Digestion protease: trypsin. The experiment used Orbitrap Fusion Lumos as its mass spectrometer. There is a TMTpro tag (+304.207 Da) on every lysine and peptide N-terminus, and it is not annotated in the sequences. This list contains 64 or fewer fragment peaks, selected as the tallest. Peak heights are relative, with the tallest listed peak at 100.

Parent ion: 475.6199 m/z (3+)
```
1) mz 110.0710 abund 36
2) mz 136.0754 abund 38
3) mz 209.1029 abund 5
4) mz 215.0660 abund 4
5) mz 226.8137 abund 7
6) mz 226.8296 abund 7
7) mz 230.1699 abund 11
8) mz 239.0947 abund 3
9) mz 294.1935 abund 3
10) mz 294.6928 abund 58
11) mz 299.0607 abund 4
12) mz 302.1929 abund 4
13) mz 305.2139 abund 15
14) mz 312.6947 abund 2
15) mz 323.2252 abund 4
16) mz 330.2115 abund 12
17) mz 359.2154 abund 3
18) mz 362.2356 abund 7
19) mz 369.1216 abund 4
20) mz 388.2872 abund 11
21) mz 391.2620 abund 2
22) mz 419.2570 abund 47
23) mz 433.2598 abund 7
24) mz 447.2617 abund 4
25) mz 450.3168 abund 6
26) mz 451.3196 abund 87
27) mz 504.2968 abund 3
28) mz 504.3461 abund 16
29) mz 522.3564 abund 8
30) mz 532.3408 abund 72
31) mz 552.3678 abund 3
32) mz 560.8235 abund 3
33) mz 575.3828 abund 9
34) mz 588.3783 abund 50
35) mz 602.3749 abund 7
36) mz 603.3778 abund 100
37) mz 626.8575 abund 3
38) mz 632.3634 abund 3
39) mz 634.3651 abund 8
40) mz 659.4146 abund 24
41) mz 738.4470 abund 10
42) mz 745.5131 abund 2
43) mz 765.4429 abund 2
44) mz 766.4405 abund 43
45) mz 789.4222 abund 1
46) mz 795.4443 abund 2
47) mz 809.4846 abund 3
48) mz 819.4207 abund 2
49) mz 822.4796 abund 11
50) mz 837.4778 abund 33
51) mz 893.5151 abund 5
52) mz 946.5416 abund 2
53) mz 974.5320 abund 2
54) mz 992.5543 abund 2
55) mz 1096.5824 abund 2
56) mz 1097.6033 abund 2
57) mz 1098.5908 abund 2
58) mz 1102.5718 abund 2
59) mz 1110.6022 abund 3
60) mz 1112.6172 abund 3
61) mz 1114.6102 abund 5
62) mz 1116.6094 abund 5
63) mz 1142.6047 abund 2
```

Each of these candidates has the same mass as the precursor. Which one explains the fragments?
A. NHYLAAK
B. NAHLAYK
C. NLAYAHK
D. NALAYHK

Candidate C, NLAYAHK.

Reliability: near certain
Peak annotations: 110.0710 [imm(H)], 136.0754 [imm(Y)], 209.1029 [int(AH)], 294.6928 [y(2)++], 305.2139 [intact tag], 330.2115 [y(3)++], 391.2620 [a(1)], 419.2570 [b(1)], 447.2617 [y(5)++], 451.3196 [y(1)], 504.3461 [a(2)], 532.3408 [b(2)], 575.3828 [a(3)], 588.3783 [y(2)], 603.3778 [b(3)], 659.4146 [y(3)], 738.4470 [a(4)], 766.4405 [b(4)], 809.4846 [a(5)], 822.4796 [y(4)], 837.4778 [b(5)], 893.5151 [y(5)], 946.5416 [a(6)], 974.5320 [b(6)]